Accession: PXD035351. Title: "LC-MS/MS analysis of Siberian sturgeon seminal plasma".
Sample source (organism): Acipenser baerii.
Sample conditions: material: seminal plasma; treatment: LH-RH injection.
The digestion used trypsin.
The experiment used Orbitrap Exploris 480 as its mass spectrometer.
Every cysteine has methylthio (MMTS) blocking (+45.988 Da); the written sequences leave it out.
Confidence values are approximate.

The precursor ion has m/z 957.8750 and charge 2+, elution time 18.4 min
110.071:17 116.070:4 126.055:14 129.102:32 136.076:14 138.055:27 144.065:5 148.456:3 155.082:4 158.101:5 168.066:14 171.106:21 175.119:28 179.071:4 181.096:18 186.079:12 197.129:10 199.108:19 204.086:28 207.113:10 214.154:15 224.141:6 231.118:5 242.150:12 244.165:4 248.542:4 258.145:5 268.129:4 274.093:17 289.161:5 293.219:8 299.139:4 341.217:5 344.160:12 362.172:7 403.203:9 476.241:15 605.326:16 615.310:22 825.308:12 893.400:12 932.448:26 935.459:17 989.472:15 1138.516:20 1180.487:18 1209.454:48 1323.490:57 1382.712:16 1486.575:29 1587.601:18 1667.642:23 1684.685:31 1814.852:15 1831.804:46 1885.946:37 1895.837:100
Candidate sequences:
  MVPTYNSCNNNNNNNR | high, 90%
PTMs: only the fixed ones
Formula: C73H115N27O28S3
Calculated monoisotopic mass: 1913.7567 Da
Precursor mass error: -11.1 ppm
Intensity explained: 28%
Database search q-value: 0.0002
Protein: Pentraxin family member (EOD39_13705, A0A662YMV0)
Residues: 222-237
Stretches of unproven order: M1-V2, S7-N13
Ions assigned:
110.071 17 ?
116.070 4 ?
126.055 14 ?
129.102 32 ?
136.076 14 imm. Y
138.055 27 ?
144.065 5 ?
148.456 3 ?
155.082 4 ?
158.101 5 ?
168.066 14 ?
171.106 21 ?
175.119 28 y1
179.071 4 ?
181.096 18 ?
186.079 12 ?
197.129 10 ?
199.108 19 ?
204.086 28 ?
207.113 10 ?
214.154 15 ?
224.141 6 ?
231.118 5 b2
242.150 12 ?
244.165 4 ?
248.542 4 ?
258.145 5 ?
268.129 4 ?
274.093 17 ?
289.161 5 y2
293.219 8 ?
299.139 4 ?
341.217 5 ?
344.160 12 int(PTY-H2O)
362.172 7 int(PTY)
403.203 9 y3
476.241 15 ?
605.326 16 ?
615.310 22 ?
825.308 12 ?
893.400 12 ?
932.448 26 ?
935.459 17 ?
989.472 15 ?
1138.516 20 ?
1180.487 18 ?
1209.454 48 y10
1323.490 57 y11
1382.712 16 ?
1486.575 29 y12
1587.601 18 y13
1667.642 23 y14-NH3
1684.685 31 y14
1814.852 15 ?
1831.804 46 ?
1885.946 37 ?
1895.837 100 ?